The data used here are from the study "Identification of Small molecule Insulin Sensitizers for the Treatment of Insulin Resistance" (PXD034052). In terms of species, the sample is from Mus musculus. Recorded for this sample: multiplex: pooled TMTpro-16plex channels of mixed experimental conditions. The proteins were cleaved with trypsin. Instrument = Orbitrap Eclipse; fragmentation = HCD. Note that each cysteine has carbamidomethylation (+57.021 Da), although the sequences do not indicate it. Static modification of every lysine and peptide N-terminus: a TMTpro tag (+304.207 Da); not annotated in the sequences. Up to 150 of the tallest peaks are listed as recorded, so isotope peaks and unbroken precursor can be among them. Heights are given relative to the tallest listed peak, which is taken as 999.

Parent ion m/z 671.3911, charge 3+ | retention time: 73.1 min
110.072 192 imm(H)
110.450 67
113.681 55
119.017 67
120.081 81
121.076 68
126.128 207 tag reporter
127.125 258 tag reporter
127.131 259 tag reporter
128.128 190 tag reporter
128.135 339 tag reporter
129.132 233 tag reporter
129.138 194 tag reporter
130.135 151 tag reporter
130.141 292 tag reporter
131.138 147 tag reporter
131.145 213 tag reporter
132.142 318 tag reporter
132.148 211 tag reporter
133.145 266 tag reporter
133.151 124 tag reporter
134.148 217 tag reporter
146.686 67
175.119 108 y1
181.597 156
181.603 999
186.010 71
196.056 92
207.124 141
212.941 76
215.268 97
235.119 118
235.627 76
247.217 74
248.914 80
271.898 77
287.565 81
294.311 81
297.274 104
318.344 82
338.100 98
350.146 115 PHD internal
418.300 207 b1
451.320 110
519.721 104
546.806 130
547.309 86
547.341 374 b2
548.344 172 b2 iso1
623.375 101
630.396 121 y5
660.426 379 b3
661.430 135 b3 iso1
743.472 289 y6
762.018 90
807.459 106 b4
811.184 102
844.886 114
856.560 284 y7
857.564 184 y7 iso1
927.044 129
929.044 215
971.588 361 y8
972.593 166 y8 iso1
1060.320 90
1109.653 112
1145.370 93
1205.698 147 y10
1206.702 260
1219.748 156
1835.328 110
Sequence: IELM(+15.99)PHDLITQLLR (99%)
Elemental formula: C84[13C]7H155N21[15N]2O25S
Error: +2.7 ppm
Intensity explained: 59%
Cleavages seen: 9 of 13
Protein: Gamma-tubulin complex component 2 (Tubgcp2, Q921G8)
Protein positions: 575-588
Residues the ladder does not order: P5-H6, T10-L13